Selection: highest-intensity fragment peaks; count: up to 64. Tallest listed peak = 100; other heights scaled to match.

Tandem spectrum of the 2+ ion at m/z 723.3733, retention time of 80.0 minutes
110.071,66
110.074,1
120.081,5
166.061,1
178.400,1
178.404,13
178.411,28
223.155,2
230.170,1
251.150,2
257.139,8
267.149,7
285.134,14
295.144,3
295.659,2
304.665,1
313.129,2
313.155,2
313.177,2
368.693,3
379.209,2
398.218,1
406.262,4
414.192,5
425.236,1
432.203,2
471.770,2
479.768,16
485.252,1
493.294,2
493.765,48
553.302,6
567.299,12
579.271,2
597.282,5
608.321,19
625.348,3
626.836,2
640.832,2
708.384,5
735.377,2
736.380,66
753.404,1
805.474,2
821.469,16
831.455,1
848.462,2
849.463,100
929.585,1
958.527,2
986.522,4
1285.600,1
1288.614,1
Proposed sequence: [+304.2071]-TSDQIHFFF
Confidence: 0.99
Theoretical neutral mass: 1444.7312 Da; Matched intensity: 78%; Bonds covered: 8 of 8; Precursor neutral mass: 1444.732 Da; Peptide ends: one end was not made by the enzyme; Order taken from the database: none
Explained peaks: 849.46 is b5, 736.38 is b4, 110.07 is imm. H, 493.77 is b6^2+, 608.32 is b3, 821.47 is a5, 285.13 is internal-HF, 567.30 is b7^2+, 257.14 is internal-HF-CO, 597.28 is y4, 120.08 is imm. F, 708.38 is a4, 986.52 is b6, 406.26 is b1, 295.14 is y2-H2O, 493.29 is b2, 432.20 is internal-HFF, 313.16 is y2, 223.16 is internal-IH-CO, 379.21 is internal-QIH, 251.15 is internal-IH, 958.53 is a6, 640.83 is b8^2+, 579.27 is y4-H2O, 831.46 is b5-H2O, 398.22 is internal-IHF, 485.25 is b6-NH3^2+

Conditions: The sample was sourced from Homo sapiens. The sample: strain: HCT116; material: cell lysate; extract: soluble fraction after 48-58 °C heat gradient; multiplexed treatments: water control, O-acetyl-ADP-ribose, ADP-ribose, nicotinamide, NAD, AMP (1 mM each). The digesting enzyme was trypsin. MS/MS on Orbitrap Fusion Lumos, fragmentation by HCD.